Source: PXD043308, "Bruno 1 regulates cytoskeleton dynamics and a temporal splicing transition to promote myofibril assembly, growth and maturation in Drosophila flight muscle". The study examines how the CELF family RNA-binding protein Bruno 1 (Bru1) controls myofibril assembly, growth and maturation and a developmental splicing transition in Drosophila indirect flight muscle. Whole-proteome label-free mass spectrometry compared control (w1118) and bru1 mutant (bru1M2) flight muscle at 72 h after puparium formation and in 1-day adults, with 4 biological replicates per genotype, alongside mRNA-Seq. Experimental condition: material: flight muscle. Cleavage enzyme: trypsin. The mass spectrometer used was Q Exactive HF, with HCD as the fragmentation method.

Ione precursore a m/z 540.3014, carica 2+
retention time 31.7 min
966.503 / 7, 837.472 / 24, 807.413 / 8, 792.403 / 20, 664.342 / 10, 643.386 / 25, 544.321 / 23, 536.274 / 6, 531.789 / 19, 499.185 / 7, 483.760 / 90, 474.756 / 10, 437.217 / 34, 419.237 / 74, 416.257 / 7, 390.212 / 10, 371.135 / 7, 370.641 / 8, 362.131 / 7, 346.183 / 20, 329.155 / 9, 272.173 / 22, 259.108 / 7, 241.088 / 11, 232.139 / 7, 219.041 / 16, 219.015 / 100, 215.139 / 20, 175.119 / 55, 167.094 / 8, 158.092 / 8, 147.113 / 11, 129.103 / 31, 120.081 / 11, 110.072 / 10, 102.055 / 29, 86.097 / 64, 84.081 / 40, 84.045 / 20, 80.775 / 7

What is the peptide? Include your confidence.
LEH[Carbamidomethyl]VQQLR
How sure: 0.90
Runners-up: none close

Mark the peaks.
[(84.045, "Imm-E-H2O"), (86.097, "Imm-L/I"), (102.055, "Imm-E"), (110.072, "Imm-H"), (158.092, "y1-NH3"), (175.119, "y1"), (215.139, "a2"), (416.257, "y3"), (419.237, "y6++"), (437.217, "b3"), (474.756, "y7-H2O++"), (483.760, "y7++"), (531.789, "p-NH3++"), (536.274, "b4"), (544.321, "y4"), (643.386, "y5"), (664.342, "b5"), (792.403, "b6"), (837.472, "y6"), (966.503, "y7")]

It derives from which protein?
Fat-body protein 1 (Fbp1, Q04691), residues 106 to 113.

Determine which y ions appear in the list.
y1, y3, y4, y5, y6 and y7.